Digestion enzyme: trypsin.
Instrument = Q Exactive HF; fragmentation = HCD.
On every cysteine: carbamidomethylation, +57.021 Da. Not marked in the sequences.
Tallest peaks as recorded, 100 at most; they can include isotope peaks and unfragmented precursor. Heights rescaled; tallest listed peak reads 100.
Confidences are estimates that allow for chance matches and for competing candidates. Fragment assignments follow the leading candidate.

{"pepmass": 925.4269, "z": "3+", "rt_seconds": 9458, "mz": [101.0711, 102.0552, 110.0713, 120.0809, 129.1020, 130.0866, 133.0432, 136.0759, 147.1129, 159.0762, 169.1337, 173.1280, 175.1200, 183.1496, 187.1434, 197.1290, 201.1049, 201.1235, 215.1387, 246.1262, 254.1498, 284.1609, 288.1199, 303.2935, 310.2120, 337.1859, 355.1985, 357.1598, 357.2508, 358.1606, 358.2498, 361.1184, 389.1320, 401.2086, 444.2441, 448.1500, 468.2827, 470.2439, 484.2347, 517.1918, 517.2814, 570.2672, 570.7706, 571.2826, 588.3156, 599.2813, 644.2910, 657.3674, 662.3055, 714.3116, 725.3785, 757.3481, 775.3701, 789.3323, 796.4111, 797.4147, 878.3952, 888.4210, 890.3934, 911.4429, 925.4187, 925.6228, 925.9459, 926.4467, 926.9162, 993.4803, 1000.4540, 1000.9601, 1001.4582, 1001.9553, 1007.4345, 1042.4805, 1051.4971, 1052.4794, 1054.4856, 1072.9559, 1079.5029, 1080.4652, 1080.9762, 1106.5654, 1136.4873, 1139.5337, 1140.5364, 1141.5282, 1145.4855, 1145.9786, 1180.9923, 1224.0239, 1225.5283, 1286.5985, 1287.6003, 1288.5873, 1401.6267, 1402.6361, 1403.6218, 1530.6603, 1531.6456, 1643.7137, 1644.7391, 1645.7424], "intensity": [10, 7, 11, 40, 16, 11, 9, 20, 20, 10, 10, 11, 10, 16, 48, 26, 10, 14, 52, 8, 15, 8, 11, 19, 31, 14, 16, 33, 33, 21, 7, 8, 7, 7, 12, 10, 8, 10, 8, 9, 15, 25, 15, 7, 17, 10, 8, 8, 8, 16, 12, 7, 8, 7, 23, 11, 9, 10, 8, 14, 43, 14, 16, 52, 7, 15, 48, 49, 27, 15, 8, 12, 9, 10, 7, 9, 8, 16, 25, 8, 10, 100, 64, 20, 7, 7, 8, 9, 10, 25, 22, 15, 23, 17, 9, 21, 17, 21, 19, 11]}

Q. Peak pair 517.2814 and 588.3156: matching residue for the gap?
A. They sit 71.0342 apart, and that matches alanine (A) (residue mass 71.0371).

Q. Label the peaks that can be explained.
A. 147.11 is y1 +K | 357.25 is y3 +PL | 517.28 is y4 +C | 588.32 is y5 +A | 725.38 is y6 +H | 796.41 is y7 +A | 911.44 is y8 +D | 1042.48 is y9 +M | 1139.53 is y10 +P | 570.27 is y10^2 | 1286.60 is y11 +F | 1401.63 is y12 +D | 1530.66 is y13 +E | 1000.45 is y17^2 | 1080.47 is y18^2 +C | 1224.02 is y21^2 +SAE | 215.14 is b2 +LT | 775.37 is b7 | 129.10 is y1-18 | 130.09 is y1-17 | 571.28 is y5-17 | 1136.49 is y19-17^2 | 197.13 is b2-18 | 310.21 is b3-18 | 468.28 is b5-18 | 757.35 is b7-18 | 187.14 is a2 | 925.42 is p^3 | 159.08 is int(SA) | 173.13 is int(IS-28) | 201.12 is int(IS) | 288.12 is int(SAE) | 357.16 is int(PMQ) | 358.16 is int(LED) | 361.12 is int(AEC) | 389.13 is int(CPM) | 448.15 is int(SAEC) | 470.24 is int(PMQL) | 517.19 is int(CPMQ) | 599.28 is int(PMQLE) | 714.31 is int(PMQLED) | 101.07 is immonium Q | 102.06 is immonium E | 110.07 is immonium H | 120.08 is immonium F | 133.04 is immonium C(cam) | 570.77 is y10^2 M+1 | 797.41 is y7 M+1 | 1000.96 is y17^2 M+1 | 1001.46 is y17^2 M+2 | 1001.96 is y17^2 M+3 | 1080.98 is y18^2 M+1 | 1140.54 is y10 M+1 | 1287.60 is y11 M+1 | 1402.64 is y12 M+1

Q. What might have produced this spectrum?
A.
1. LTISAECPMQLEDFPMDAHACPLK | confident

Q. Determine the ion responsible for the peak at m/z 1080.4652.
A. The ion observed at m/z 1080.4652 is y18^2. It represents the last 18 residues (CPMQLEDFPMDAHACPLK), charge 2+.